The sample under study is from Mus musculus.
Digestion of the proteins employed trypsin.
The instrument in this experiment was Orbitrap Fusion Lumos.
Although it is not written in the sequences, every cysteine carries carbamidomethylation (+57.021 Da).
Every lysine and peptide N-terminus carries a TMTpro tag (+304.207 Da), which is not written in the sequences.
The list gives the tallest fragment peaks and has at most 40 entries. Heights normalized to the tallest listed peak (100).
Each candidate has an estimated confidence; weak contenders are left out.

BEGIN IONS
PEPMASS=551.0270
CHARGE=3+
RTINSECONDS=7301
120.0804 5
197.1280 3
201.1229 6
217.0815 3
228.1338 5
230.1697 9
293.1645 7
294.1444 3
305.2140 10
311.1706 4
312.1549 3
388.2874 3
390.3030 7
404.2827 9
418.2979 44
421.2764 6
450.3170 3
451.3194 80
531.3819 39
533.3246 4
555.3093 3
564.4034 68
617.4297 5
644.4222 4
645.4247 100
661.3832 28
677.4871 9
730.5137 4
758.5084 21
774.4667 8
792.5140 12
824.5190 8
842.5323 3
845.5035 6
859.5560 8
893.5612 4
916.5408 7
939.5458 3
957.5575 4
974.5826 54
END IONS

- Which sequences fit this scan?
  LINLTDILK
Estimated probability: 0.99

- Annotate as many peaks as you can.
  {"int. TD": 217.0815, "int. IN": 228.1338, "cleaved tag": 305.2140, "a1": 390.3030, "b1": 418.2979, "y1": 451.3194, "b2": 531.3819, "y2": 564.4034, "a3": 617.4297, "b3": 645.4247, "y3": 677.4871, "a4": 730.5137, "b4": 758.5084, "y4": 792.5140, "b5-NH3": 842.5323, "b5": 859.5560, "y5": 893.5612, "b6-NH3": 957.5575, "b6": 974.5826}

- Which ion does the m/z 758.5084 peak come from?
  You are looking at b4 at m/z 758.5084, which corresponds to the first 4 residues (LINL), charge 1+.

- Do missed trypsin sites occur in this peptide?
  No missed cleavages.

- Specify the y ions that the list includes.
  y1, y2, y3, y4 and y5.

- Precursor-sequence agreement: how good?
  The calculated m/z is 551.0265, so the error is +0.9 ppm.